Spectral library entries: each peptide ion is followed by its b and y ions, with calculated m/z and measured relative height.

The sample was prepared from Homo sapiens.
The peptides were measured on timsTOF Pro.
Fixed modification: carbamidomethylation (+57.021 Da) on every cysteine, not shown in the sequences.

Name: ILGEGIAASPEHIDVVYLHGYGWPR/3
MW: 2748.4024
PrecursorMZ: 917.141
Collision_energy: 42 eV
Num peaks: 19
413.239 56 b4
436.712 100 y7²⁺
470.261 52 b5
515.273 73 y4
583.345 92 b6
654.382 88 b7
735.357 60 y6
812.451 91 b9
872.416 90 y7
920.960 88 y15²⁺
969.487 71 y16²⁺
985.500 48 y8
1048.521 57 y18²⁺
1084.040 37 y19²⁺
1140.582 79 y20²⁺
1146.587 88 b22²⁺
1148.564 73 y9
1169.092 83 y21²⁺
1262.124 67 y23²⁺

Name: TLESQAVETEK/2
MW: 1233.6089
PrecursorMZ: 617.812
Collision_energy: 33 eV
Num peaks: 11
215.139 100 b2
377.203 63 y3
506.246 27 y4
559.272 67 b5
605.314 37 y5
676.351 44 y6
804.410 58 y7
858.420 66 b8
891.442 38 y8
959.468 22 b9
1020.484 26 y9

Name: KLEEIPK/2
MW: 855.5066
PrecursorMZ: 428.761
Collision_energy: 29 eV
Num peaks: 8
244.166 36 y2
357.250 65 y3
371.229 60 b3
500.271 54 b4
613.356 74 b5
615.335 100 y5
710.408 30 b6
728.419 55 y6

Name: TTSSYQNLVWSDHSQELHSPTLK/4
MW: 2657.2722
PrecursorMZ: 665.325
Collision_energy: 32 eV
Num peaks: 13
458.297 32 y4
545.329 43 y5
638.836 65 y11²⁺
682.388 27 y6
739.865 69 y13²⁺
782.332 32 b7
795.472 38 y7
832.905 100 y14²⁺
882.439 49 y15²⁺
924.515 43 y8
996.003 50 y17²⁺
1060.032 67 y18²⁺
1139.605 38 y10

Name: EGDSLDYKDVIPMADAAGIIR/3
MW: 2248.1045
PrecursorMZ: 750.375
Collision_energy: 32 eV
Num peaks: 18
288.203 38 y2
458.309 83 y4
507.774 43 y10²⁺
529.346 37 y5
561.751 100 b10²⁺
564.316 54 y11²⁺
600.383 46 y6
617.241 69 b6
618.293 65 b11²⁺
715.410 74 y7
780.305 31 b7
786.447 6 y8
860.890 46 b16²⁺
917.487 37 y9
1014.540 74 y10
1023.427 27 b9
1122.495 66 b10
1235.579 26 b11

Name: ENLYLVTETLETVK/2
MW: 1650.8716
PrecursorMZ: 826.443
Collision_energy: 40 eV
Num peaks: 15
347.229 54 y3
357.177 49 b3
476.271 52 y4
520.240 51 b4
589.356 45 y5
633.324 44 b5
690.403 25 y6
732.393 33 b6
819.446 39 y7
833.440 32 b7
920.494 56 y8
1019.562 100 y9
1132.646 42 y10
1295.709 17 y11
1408.793 52 y12

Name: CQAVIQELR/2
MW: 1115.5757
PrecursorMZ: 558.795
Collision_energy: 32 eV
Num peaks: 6
289.096 71 b2
545.304 91 y4
658.388 100 y5
757.457 90 y6
828.494 79 y7
956.552 67 y8

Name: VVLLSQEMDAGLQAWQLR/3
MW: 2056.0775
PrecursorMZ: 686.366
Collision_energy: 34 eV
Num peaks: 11
486.275 54 y8²⁺
512.344 74 b5
602.341 45 y4
640.403 65 b6
673.378 100 y5
801.437 72 y6
971.542 51 y8
1042.579 32 y9
1086.550 52 b10
1143.571 39 b11
1417.689 28 y12

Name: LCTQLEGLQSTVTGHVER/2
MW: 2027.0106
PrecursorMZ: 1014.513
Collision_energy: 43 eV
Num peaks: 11
375.170 99 b3
403.230 94 y3
503.228 99 b4
616.312 93 b5
745.355 81 b6
802.376 100 b7
898.474 63 y8
915.460 82 b8
985.506 33 y9
1113.565 96 y10
1283.670 49 y12

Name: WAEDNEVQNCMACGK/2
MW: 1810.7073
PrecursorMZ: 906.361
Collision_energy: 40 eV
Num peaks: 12
204.134 43 y2
364.165 100 y3
387.166 37 b3
435.202 41 y4
502.193 52 b4
566.242 41 y5
616.236 47 b5
726.273 43 y6
745.279 55 b6
840.316 54 y7
968.375 67 y8
1310.529 42 y11

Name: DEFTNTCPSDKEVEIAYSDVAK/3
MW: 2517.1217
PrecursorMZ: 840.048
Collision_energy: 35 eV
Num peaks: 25
392.145 49 b3
433.735 54 y8²⁺
493.193 81 b4
519.277 64 y5
648.264 53 b11²⁺
682.341 75 y6
708.284 58 b6
712.785 50 b12²⁺
753.378 50 y7
762.320 47 b13²⁺
825.915 100 y15²⁺
826.841 20 b14²⁺
866.462 53 y8
868.314 50 b7
883.383 77 b15²⁺
905.930 75 y16²⁺
918.901 78 b16²⁺
956.454 55 y17²⁺
965.367 69 b8
995.504 52 y9
1013.475 55 y18²⁺
1063.999 5 y19²⁺
1094.573 47 y10
1523.632 59 b13
1652.674 29 b14

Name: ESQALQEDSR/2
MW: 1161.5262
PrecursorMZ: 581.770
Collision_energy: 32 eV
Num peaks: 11
262.151 94 y2
345.140 79 b3
377.178 61 y3
416.178 100 b4
506.221 69 y4
634.279 99 y5
657.320 96 b6
747.363 64 y6
818.400 67 y7
946.459 87 y8
1033.491 57 y9